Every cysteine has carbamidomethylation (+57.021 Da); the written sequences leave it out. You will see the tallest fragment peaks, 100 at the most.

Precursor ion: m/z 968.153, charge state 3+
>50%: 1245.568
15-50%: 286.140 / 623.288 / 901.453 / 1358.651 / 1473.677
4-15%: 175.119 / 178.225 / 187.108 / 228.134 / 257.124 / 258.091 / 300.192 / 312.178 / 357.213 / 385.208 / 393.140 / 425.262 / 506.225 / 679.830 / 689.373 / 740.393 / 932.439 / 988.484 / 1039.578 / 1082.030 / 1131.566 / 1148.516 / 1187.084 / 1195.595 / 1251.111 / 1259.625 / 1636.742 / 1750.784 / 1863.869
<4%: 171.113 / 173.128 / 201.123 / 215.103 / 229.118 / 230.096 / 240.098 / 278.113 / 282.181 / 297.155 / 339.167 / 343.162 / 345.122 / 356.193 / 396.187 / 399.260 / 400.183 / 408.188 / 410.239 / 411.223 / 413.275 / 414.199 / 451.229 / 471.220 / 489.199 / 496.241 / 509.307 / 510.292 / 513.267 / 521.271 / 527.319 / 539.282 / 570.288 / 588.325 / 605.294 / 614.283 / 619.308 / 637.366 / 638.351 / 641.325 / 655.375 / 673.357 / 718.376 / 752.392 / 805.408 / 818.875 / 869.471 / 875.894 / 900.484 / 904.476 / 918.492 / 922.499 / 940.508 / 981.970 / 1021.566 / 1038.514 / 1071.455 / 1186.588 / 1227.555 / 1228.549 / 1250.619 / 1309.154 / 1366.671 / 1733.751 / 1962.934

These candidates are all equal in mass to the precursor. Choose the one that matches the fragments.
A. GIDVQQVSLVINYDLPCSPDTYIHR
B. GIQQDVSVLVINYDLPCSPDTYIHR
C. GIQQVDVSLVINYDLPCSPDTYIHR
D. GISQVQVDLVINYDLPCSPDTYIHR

Answer: A, GIDVQQVSLVINYDLPCSPDTYIHR.

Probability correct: 99%
Peaks accounted for: b2 (171.113) | internal-SL-28 (173.128) | y1 (175.119) | internal-VS (187.108) | internal-SL (201.123) | internal-DV (215.103) | internal-VQ (228.134) | internal-ID (229.118) | internal-PC-28 (230.096) | internal-QQ (257.124) | internal-PC (258.091) | internal-NY (278.113) | internal-VSL-18 (282.181) | b3 (286.140) | internal-VSL (300.192) | y2 (312.178) | internal-DVQ (343.162) | internal-PCS (345.122) | internal-VQQ (356.193) | a4 (357.213) | b4 (385.208) | internal-NYD (393.140) | internal-VSLV (399.260) | internal-SLVI (413.275) | y3 (425.262) | y7^2 (451.229) | internal-DVQQ (471.220) | b5-17 (496.241) | internal-INYD (506.225) | b5 (513.267) | y4 (588.325) | y10-18^2 (614.283) | y10^2 (623.288) | b6 (641.325) | y11^2 (679.830) | y5 (689.373) | b7 (740.393) | y13^2 (818.875) | y14^2 (875.894) | y7 (901.453) | b9-18 (922.499) | y15^2 (932.439) | b9 (940.508) | y16^2 (981.970) | y8 (988.484) | b10-18 (1021.566) | y17^2 (1038.514) | b10 (1039.578) | y18^2 (1082.030) | y19^2 (1131.566) | y9 (1148.516) | y20-18^2 (1186.588) | y20-17^2 (1187.084) | y20^2 (1195.595) | y10-18 (1227.555) | y10-17 (1228.549) | y10 (1245.568) | y21-18^2 (1250.619) | y21-17^2 (1251.111) | y21^2 (1259.625) | y22^2 (1309.154) | y11 (1358.651) | y23^2 (1366.671) | y12 (1473.677) | y13 (1636.742) | y14-17 (1733.751) | y14 (1750.784) | y15 (1863.869) | y16 (1962.934)